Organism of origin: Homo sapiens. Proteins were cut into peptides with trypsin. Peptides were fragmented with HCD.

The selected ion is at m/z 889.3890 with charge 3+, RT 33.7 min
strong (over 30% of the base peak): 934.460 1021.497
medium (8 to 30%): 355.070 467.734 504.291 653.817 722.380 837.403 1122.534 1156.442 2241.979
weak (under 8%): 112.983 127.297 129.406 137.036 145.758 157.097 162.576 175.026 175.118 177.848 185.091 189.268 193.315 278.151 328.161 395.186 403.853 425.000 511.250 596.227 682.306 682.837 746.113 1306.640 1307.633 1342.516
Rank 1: QPNEGSSSQEEEGPSTSPDAESLFR picked at isotope +1 - good
Mods: none; Elemental formula: C108H165N31O48; Calculated mass: 2664.1423 Da; Protein: Melanoma-associated antigen 4 (MAGEA4, P43358); Residues the ladder does not order: Q1-G13, P14-S15, A20-F24
What each peak is:
175.12 → y_1
722.38 → y_6
837.40 → y_7
934.46 → y_8
467.73 → y_8++
1021.50 → y_9
511.25 → y_9++
1122.53 → y_10
1306.64 → y_12
653.82 → y_12++
504.29 → y_4-H2O
596.23 → b_6-NH3
1156.44 → b_11-NH3
1342.52 → b_13-NH3
157.10 → PS-CO internal
185.09 → PS internal
1307.63 → y_12 isotope